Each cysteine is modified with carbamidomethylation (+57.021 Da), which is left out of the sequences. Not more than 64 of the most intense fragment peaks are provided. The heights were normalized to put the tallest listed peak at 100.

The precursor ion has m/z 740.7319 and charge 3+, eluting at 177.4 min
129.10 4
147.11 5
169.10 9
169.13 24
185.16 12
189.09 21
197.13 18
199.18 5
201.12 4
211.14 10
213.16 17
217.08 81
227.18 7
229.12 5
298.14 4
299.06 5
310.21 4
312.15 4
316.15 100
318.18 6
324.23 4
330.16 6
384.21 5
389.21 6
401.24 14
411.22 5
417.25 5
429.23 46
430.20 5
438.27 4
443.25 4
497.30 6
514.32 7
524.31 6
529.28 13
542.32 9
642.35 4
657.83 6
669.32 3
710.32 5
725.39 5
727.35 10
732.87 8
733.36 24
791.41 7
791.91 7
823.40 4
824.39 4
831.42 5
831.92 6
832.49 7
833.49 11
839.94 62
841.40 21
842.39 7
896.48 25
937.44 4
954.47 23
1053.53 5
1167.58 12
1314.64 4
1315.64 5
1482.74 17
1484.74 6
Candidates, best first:
1) SEVILPVPAFNVINGGSHAGNK (confidence 0.99)
Monoisotopic mass: 2219.1699 Da; Intensity explained: 87%; Backbone bonds with an ion: 15 of 21; Source protein: Alpha-enolase (ENO1, P06733); Observed mass: 2219.174 Da; Order not fixed by the main ion series: S1-E2, P8-A9, G15-H18, G20-N21
Peak labels:
129.10 4 y1-H2O
147.11 5 y1
169.10 9 int PA
169.13 24 int PV-CO
185.16 12 int VI-CO
189.09 21 a2
197.13 18 int PV
199.18 5 int IL-CO
201.12 4 int EV-CO
211.14 10 int LP
213.16 17 int VI
217.08 81 b2
227.18 7 int IL
229.12 5 int EV
298.14 4 b3-H2O
299.06 5 ?
310.21 4 int LPV
312.15 4 ?
316.15 100 b3
318.18 6 y3
324.23 4 int ILP
330.16 6 ?
384.21 5 ?
389.21 6 y4
401.24 14 a4
411.22 5 b4-H2O
417.25 5 ?
429.23 46 b4
430.20 5 ?
438.27 4 ?
443.25 4 ?
497.30 6 ?
514.32 7 a5
524.31 6 b5-H2O
529.28 13 int PAFNV
542.32 9 b5
642.35 4 ?
657.83 6 y13^2
669.32 3 ?
710.32 5 y8-NH3
725.39 5 ?
727.35 10 y8
732.87 8 y15-H2O^2
733.36 24 y15-NH3^2
791.41 7 y16^2
791.91 7 ?
823.40 4 ?
824.39 4 ?
831.42 5 y17-NH3^2
831.92 6 y17-NH3^2 13C
832.49 7 ?
833.49 11 ?
839.94 62 y17^2
841.40 21 y9
842.39 7 ?
896.48 25 y18^2
937.44 4 y10-NH3
954.47 23 y10
1053.53 5 y11
1167.58 12 y12
1314.64 4 y13
1315.64 5 y13 13C
1482.74 17 y15
1484.74 6 ?

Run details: Source species: Homo sapiens. Conditions of this sample: material: colorectal tissue, microdissected cells (FFPE); clinical group: adenoma. Peptide fragmentation: HCD.